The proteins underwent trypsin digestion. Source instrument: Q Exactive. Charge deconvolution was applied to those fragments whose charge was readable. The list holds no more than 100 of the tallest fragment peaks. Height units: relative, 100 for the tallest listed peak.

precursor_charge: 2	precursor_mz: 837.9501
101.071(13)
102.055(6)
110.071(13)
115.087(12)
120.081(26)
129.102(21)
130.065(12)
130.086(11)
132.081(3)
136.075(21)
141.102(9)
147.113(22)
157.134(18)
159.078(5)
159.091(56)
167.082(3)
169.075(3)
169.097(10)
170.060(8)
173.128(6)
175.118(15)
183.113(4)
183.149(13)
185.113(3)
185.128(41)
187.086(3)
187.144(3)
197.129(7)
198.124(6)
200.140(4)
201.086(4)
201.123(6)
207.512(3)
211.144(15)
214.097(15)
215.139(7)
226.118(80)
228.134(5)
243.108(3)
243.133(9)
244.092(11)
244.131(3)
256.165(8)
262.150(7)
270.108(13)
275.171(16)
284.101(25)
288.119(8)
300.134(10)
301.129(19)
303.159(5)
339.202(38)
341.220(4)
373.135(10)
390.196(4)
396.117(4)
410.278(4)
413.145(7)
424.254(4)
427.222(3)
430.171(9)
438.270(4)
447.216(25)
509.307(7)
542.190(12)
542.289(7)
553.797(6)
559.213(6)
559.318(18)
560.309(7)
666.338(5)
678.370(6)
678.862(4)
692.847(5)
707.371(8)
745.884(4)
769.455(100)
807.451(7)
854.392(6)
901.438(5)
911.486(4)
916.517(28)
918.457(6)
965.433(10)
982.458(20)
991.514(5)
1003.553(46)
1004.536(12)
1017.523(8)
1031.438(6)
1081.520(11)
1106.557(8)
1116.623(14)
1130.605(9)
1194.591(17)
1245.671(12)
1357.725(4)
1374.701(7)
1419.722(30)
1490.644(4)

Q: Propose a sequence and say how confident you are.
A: LAAPQLVQM[+15.9949]FIGDGAK
Probability: 0.99

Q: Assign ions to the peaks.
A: 185.128 (b2), 339.202 (internal PQL), 1419.722 (y13), 120.081 (imm(F)), 447.216 (y5), 147.113 (y1), 129.102 (y1-18), 982.458 (y9), 157.134 (a2), 275.171 (y3), 101.071 (imm(Q)), 130.086 (y1-17), 1081.520 (y10), 244.092 (internal DGA), 965.433 (y9-17), 256.165 (b3), 707.371 (y7), 560.309 (y6), 542.289 (y6-18), 201.123 (y2-17), 854.392 (y8), 438.270 (internal PQLV), 200.140 (y2-18), 390.196 (y4), 745.884 (y14^2), 341.220 (internal QLV)

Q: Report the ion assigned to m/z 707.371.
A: You are looking at y7 at m/z 707.371, which corresponds to the last 7 residues (FIGDGAK), charge 1+.

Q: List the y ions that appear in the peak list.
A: y1, y3, y4, y5, y6, y7, y8, y9, y10, y13 and y14.

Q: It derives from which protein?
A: 26S proteasome regulatory subunit 6A (DASC09_052740, A0AAV5QTW8, Saccharomycopsis crataegensis), residues 256 to 271.